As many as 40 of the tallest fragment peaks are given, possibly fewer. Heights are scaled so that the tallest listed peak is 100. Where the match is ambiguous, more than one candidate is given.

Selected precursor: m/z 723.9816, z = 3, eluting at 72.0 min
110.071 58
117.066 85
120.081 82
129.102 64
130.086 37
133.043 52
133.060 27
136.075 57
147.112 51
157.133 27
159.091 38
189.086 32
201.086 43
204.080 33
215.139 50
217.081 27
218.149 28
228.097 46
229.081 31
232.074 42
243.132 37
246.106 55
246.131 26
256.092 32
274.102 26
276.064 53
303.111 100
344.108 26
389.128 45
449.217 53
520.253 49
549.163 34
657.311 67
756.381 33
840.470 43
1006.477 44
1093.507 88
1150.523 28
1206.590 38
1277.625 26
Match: (+57.02)-SEDC(+57.02)LC(+57.02)AALSSYVHAC(+57.02)AAK
P(correct): 70%
Peak annotations:
immonium H 110.071
a1 117.066
y1-H2O 129.102
y1-NH3 130.086
immonium C(cam) 133.043
immonium Y 136.075
y1 147.112
internal C(+57.02)A-CO 204.080
y2 218.149
internal C(+57.02)A 232.074
a2 246.106
b2-H2O 256.092
b2 274.102
internal DC(+57.02) 276.064
internal C(+57.02)AA 303.111
b3 389.128
y4 449.217
y5 520.253
b4 549.163
y6 657.311
y7 756.381
y9 1006.477
y10 1093.507
y11 1206.590
y12 1277.625

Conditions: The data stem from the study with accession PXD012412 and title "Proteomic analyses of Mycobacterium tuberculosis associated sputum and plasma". Organisms in this study: Mycobacterium tuberculosis and Homo sapiens. Sample conditions: extract: FASP tryptic digest. Enzyme used for proteolysis: trypsin. For these measurements the instrument was Q Exactive and fragmentation was done by HCD.